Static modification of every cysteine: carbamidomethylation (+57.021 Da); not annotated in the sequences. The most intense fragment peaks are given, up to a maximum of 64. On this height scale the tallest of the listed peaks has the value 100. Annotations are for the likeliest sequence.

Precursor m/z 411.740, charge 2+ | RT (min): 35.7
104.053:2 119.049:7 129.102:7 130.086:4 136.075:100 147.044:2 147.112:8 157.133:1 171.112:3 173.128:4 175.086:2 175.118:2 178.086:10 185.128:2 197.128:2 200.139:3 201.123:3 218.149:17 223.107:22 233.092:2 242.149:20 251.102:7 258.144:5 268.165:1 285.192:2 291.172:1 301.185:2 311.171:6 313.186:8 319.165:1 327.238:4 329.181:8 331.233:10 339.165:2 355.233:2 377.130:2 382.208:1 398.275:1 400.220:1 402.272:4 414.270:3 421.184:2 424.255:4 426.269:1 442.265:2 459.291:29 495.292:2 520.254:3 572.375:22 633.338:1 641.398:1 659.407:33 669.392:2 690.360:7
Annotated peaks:
mz,ion
147.112,y1
218.149,y2
331.233,y3
402.272,y4
459.291,y5
572.375,y6
659.407,y7
251.102,b2
129.102,y1-H2O
130.086,y1-NH3
200.139,y2-H2O
201.123,y2-NH3
442.265,y5-NH3
641.398,y7-H2O
233.092,b2-H2O
223.107,a2
157.133,AL-CO internal
171.112,IG internal
185.128,AL internal
242.149,IGA internal
258.144,SIG internal
313.186,GALA internal
329.181,SIGA internal
355.233,IGAL internal
136.075,Y immonium
Top hit: YSIGALAK
How sure: 99%
Alternatives: none close
Modifications: none
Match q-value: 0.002
Source protein: Myosin-6 (Myh6, Q02566)
Position in protein: 423-430
Peptide ends: one end was not made by the enzyme
Residues the ladder does not order: none

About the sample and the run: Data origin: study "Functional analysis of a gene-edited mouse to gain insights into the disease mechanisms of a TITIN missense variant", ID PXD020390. Material from Mus musculus was analysed. Recorded for this sample: material: heart. For digestion, trypsin was used. Mass spectrometer used: Q Exactive.